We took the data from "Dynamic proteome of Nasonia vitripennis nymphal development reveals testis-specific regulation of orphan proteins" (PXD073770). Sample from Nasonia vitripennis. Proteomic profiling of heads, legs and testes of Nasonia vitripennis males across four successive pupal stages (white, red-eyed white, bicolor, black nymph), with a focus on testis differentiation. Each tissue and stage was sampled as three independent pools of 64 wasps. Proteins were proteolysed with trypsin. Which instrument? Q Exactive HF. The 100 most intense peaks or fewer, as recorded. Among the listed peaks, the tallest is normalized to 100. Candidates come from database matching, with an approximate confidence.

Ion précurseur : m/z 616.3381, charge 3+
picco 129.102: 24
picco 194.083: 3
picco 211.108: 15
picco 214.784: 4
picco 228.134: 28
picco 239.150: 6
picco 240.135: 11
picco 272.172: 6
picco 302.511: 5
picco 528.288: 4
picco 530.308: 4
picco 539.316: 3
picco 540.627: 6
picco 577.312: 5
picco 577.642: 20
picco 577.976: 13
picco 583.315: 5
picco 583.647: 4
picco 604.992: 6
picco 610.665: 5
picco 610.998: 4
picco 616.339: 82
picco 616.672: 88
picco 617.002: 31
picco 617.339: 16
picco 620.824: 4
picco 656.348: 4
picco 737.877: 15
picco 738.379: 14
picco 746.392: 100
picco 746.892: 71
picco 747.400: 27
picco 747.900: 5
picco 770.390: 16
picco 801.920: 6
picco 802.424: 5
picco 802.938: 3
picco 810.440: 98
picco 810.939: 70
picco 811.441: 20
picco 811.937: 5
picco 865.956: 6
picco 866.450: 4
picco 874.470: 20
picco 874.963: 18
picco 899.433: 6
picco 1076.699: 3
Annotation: y2 = 272.172 | y4 = 528.288 | y5 = 656.348 | y6 = 770.390 | y7 = 899.433 | y12++ = 746.392 | y13++ = 810.440 | y13+++ = 540.627 | y14++ = 874.470 | y14+++ = 583.315 | b2 = 228.134 | b9++ = 539.316 | y12-NH3++ = 737.877 | y13-NH3++ = 801.920 | y14-NH3++ = 865.956 | b2-NH3 = 211.108 | b9-H2O++ = 530.308 | prec-NH3+++ = 610.665 | prec+++ = 616.339 | y14+++ isotope = 583.647 | prec-NH3+++ isotope = 610.998 | prec+++ isotope = 616.672 | prec+++ 2nd isotope = 617.002 | prec+++ 3rd isotope = 617.339 | y12-NH3++ isotope = 738.379 | y12++ isotope = 746.892 | y12++ 2nd isotope = 747.400 | y12++ 3rd isotope = 747.900 | y13-NH3++ isotope = 802.424 | y13++ isotope = 810.939 | y13++ 2nd isotope = 811.441 | y13++ 3rd isotope = 811.937
Candidates, best first:
  VQKPRPNKENQQQPR	0.99
Formula: C77H131N29O24; Cleavages seen: 8 of 14; Precursor neutral mass: 1845.992 Da; Residues the ladder does not order: P4-K8, P14-R15